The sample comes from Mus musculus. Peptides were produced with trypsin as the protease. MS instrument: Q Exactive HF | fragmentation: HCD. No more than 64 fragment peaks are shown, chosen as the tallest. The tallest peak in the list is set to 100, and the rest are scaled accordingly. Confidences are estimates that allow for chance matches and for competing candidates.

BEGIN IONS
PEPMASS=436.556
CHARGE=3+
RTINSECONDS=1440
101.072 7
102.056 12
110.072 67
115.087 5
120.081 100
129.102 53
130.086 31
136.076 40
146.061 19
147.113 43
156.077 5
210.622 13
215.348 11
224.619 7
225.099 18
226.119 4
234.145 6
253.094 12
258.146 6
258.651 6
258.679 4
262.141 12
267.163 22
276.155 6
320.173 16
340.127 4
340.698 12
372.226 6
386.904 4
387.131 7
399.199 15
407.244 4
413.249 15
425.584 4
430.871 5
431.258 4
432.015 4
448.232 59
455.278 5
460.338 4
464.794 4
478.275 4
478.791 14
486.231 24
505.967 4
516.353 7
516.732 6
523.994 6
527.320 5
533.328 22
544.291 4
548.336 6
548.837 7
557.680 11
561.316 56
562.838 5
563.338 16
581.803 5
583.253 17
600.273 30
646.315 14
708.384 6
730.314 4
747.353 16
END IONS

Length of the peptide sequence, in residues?
10 residues long.

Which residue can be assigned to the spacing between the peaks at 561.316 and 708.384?
Gap of 147.068 observed, consistent with residue mass 147.068 for phenylalanine (F).

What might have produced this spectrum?
YRQLFNSHDK
Chance of being right: 99%

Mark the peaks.
120.081: imm F | 110.072: imm H | 448.232: b(3)+ | 561.316: b(4)+ | 129.102: y(1)-H2O+ | 147.113: y(1)+ | 136.076: imm Y | 130.086: y(1)-NH3+ | 600.273: y(5)+ | 486.231: y(4)+ | 225.099: int. SH | 583.253: y(5)-NH3+ | 320.173: b(2)+ | 747.353: y(6)+ | 399.199: y(3)+ | 262.141: y(2)+ | 253.094: int. HD | 224.619: b(3)++ | 101.072: imm Q | 708.384: b(5)+ | 544.291: b(4)-NH3+ | 340.127: int. SHD | 730.314: y(6)-NH3+